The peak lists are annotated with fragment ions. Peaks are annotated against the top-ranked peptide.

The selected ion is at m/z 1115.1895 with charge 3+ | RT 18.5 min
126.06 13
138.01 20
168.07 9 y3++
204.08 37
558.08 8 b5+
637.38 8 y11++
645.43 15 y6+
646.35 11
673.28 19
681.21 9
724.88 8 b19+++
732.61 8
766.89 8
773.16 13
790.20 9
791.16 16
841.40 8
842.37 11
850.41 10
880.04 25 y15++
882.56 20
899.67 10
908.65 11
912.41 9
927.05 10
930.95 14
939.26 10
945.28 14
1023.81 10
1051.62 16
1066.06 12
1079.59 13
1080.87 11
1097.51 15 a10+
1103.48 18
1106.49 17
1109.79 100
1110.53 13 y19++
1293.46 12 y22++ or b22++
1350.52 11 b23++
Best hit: KQGEDNSHTQDTEDLEKDTREELPVNTSK
Est. probability: 90%
Formula: C135H219N41O58; Monoisotopic mass: 3342.5448 Da; Explained intensity: 20%; Backbone bonds with an ion: 7 of 28; Protein: Protein LYRIC (Mtdh, Q80WJ7); Protein positions: 448-476; Protein's organism: Mus musculus; Order not shown by the fragments: K1-D5, N6-Q10, D11-D14, L15-D18, R20-L23, P24-N26, T27-K29

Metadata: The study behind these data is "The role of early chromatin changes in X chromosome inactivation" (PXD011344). Sample from Mus musculus. Sample details: strain: TX1072 female embryonic stem cell line or derived clone; material: embryonic stem cell nuclear extract; extract: anti-FLAG immunoprecipitation, on-bead digest. Protease: trypsin. Tandem mass spectra were obtained on Orbitrap Fusion by means of HCD fragmentation. The fragment scans are low resolution (about ±0.5 m/z).